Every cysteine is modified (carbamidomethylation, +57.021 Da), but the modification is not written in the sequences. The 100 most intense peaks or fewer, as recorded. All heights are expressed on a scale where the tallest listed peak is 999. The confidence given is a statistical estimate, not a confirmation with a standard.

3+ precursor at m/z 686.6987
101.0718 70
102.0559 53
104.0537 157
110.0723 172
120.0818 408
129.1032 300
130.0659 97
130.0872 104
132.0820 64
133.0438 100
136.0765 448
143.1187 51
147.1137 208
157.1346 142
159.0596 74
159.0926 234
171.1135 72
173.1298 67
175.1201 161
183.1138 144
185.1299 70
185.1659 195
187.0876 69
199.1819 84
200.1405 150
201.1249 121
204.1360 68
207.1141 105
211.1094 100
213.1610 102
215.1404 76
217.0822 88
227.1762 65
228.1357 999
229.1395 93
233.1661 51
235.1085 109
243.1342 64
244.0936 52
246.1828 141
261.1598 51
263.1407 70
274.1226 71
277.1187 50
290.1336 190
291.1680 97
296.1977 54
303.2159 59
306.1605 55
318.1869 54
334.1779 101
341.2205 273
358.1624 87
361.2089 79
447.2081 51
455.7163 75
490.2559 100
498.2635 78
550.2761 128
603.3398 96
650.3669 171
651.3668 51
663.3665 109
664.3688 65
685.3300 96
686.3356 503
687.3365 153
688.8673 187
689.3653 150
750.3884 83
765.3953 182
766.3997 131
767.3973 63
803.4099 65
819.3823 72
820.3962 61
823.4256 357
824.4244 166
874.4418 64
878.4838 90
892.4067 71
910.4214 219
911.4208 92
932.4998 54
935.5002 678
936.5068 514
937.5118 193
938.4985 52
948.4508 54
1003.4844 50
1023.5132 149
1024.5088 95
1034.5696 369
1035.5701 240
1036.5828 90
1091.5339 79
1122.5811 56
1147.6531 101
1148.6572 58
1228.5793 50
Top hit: LANHNISCLVLGYIEDVK, probability 99%
Mods: only the fixed ones
Elemental formula: C91H148N24O28S
Precursor mass error: +6.2 ppm
Matched intensity: 28%
Bonds covered: 13 of 17
Neutral mass: 2057.074 Da
Residues the ladder does not order: L1-A2, N3-N5, G12-Y13
What each peak is: 136.0765 imm(Y), 823.4256 y7, 129.1032 y1-H2O, 910.4214 b8, 147.1137 y1, 110.0723 imm(H), 824.4244 y7 13C, 1023.5132 b9, 157.1346 a2, 246.1828 y2, 550.2761 b5, 663.3665 b6, 130.0872 y1-NH3, 334.1779 int LGY, 490.2559 y4, 133.0438 imm(C(cam)), 603.3398 y5, 1024.5088 b9 13C, 911.4208 b8 13C, 358.1624 int IED, 750.3884 b7, 361.2089 y3, 455.7163 b8^2, 892.4067 b8-H2O, 185.1299 b2, 664.3688 b6 13C, 1122.5811 b10, 102.0559 imm(E), 447.2081 b8-NH3^2

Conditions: Species of origin: Candida albicans. Sample conditions: material: isolated mitochondria; extract: FASP trypsin digest. Cleavage enzyme: trypsin. The instrument in this experiment was LTQ Orbitrap Elite; ions were fragmented by HCD.